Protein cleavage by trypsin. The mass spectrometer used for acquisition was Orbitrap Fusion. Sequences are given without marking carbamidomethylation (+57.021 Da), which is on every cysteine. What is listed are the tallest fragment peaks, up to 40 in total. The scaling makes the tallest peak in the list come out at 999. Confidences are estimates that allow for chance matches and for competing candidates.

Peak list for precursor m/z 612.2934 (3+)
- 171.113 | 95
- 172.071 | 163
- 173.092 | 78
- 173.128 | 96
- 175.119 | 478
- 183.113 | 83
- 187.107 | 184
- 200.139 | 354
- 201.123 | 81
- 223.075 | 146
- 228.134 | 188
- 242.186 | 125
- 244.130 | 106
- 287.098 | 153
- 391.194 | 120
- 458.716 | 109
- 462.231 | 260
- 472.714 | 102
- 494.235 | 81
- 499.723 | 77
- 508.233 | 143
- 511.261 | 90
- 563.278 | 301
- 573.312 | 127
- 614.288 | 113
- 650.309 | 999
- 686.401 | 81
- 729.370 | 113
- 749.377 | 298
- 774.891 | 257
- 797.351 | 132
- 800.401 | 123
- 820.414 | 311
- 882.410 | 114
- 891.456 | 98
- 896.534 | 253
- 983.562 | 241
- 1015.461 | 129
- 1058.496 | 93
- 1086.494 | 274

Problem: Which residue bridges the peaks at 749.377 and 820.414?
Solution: Delta = 71.037; match: alanine (A) (residue mass 71.037).

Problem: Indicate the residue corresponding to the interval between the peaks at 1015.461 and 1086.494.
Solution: Observed difference: 71.033. Matching residue: alanine (A). Residue mass: 71.037.

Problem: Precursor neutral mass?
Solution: 1833.858 Da, the result of (m/z minus 1.00728) times 3.

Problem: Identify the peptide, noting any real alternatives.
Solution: GGGDPERQFAAVSTATDR
Estimated confidence: 99%

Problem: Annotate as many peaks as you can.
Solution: int(AV) 171.11 | b3 172.07 | int(TA) 173.09 | y1 175.12 | int(VS) 187.11 | b4 287.10 | y3 391.19 | y4 462.23 | b9++ 472.71 | b10-NH3++ 499.72 | b10++ 508.23 | int(PERQ) 511.26 | y5 563.28 | y6 650.31 | int(PERQFA) 729.37 | y7 749.38 | y14++ 774.89 | b8 797.35 | y8 820.41 | y9 891.46 | b10 1015.46 | a11 1058.50 | b11 1086.49

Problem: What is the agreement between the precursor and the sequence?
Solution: The m/z should be 612.2941 in theory, so the error is -1.2 ppm.

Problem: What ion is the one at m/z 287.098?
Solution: The signal at m/z 287.098 corresponds to b4, namely the first 4 residues (GGGD), charge 1+.

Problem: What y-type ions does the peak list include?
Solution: y1, y3, y4, y5, y6, y7, y8, y9 and y14.

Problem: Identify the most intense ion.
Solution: For m/z 650.309, the assignment is y6: the last 6 residues (STATDR), charge 1+.